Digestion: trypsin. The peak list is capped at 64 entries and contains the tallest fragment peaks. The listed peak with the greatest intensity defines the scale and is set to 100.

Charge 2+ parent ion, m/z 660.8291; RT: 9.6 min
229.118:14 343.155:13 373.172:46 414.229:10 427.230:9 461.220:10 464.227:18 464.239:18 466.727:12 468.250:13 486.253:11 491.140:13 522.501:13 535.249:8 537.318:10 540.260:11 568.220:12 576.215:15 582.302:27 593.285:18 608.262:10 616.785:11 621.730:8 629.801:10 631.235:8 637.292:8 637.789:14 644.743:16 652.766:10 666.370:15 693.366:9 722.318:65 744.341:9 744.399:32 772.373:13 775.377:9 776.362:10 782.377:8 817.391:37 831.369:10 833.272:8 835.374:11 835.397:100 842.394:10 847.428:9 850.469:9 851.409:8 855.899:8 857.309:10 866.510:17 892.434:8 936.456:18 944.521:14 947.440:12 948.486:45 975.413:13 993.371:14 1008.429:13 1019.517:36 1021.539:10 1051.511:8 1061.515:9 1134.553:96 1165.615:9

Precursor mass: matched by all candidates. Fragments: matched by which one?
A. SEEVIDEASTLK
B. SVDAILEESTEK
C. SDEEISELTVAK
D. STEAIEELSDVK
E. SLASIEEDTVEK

Candidate B: SVDAILEESTEK.

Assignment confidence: 99%
What each peak is: {"464.239": "y4", "593.285": "y5", "722.318": "y6", "835.397": "y7", "948.486": "y8", "1019.517": "y9", "1134.553": "y10", "373.172": "b4", "486.253": "b5", "817.391": "y7-H2O", "468.250": "b5-H2O"}